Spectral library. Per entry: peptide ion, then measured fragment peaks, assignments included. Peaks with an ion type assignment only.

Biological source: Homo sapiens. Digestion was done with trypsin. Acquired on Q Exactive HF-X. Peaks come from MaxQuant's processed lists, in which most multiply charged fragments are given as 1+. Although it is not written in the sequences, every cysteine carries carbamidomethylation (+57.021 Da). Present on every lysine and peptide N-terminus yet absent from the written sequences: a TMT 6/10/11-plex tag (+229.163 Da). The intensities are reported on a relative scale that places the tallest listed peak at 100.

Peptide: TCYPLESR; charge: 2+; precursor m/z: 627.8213
102.055	6	imm(E)
112.087	10	imm(R-NH3)
133.043	3	imm(C(cam))
136.076	17	imm(Y)
157.108	2	y1-H2O+
158.092	15	y1-NH3+
175.119	54	y1+
183.149	8	internal-PL-CO
211.144	7	internal-PL
230.170	51	intact tag
244.140	3	y2-H2O+
245.124	11	y2-NH3+
262.151	100	y2+
296.107	3	internal-CY-CO
303.223	8	a1+
324.101	2	internal-CY
331.217	12	b1+
340.186	12	internal-PLE
374.167	3	y3-NH3+
391.193	3	y3+
427.218	3	internal-PLES
463.254	5	a2+
491.248	40	b2+
504.277	1	y4+
584.303	10	y5-NH3+
601.330	18	y5+
618.815	11	p-H2O++
654.312	65	b3+
751.365	11	b4+
764.393	10	y6+
836.453	8	a5+
864.449	22	b5+
924.424	15	y7+
965.497	8	a6+
993.491	20	b6+
Est. probability: 99%

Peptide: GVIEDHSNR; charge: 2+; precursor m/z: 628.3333
110.071	17	imm(H)
112.087	4	imm(R-NH3)
158.092	4	y1-NH3+
175.119	26	y1+
225.098	4	internal-HS
230.170	22	intact tag
253.093	3	internal-DH
259.197	2	a1+
272.135	4	y2-NH3+
287.191	9	b1+
289.162	5	y2+
358.265	10	a2+
359.167	2	y3-NH3+
376.193	2	y3+
386.260	15	b2+
440.740	3	b6++
471.349	3	a3+
475.250	4	b7-H2O++
484.257	3	b7++
495.243	4	y4-H2O+
496.226	10	y4-NH3+
499.343	11	b3+
513.253	67	y4+
532.273	3	b8-H2O++
611.253	4	y5-NH3+
743.413	44	b5+
757.323	1	y6+
870.405	4	y7+
880.472	3	b6+
969.470	1	y8+
1255.660	100	p+
Est. probability: 99%